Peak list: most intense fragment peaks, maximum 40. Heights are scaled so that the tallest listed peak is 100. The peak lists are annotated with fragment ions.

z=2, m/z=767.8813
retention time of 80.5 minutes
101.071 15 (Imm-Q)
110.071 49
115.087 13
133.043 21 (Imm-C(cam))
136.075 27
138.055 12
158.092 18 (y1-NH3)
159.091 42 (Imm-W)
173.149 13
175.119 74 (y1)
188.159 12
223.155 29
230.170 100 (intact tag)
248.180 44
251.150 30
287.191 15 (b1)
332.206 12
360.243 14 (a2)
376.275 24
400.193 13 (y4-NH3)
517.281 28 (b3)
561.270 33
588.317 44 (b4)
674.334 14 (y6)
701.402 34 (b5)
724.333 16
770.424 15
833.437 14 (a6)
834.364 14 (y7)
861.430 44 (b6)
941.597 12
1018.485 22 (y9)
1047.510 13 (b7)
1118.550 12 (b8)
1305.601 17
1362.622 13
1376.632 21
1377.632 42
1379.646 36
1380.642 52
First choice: (+229.16)-GTEALC(+57.02)WAGGQR (99%)
Monoisotopic mass: 1533.7561 Da; Mass error: -5.2 ppm; Intensity explained: 51%; Bond coverage: 8 of 11; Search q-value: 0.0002; From protein: U3 small nucleolar RNA-associated protein 4 homolog (Utp4, Q8R2N2); Organism: Mus musculus; Measured neutral mass: 1533.748 Da

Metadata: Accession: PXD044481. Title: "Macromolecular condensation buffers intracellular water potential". The sample was obtained from Mus musculus. Sample details: material: primary lung fibroblasts; tmt channels: control, hypoosmotic, hyperosmotic, low temperature, high temperature (duplicates) mixed in one run. Cleavage enzyme: trypsin. Acquired on Q Exactive with HCD.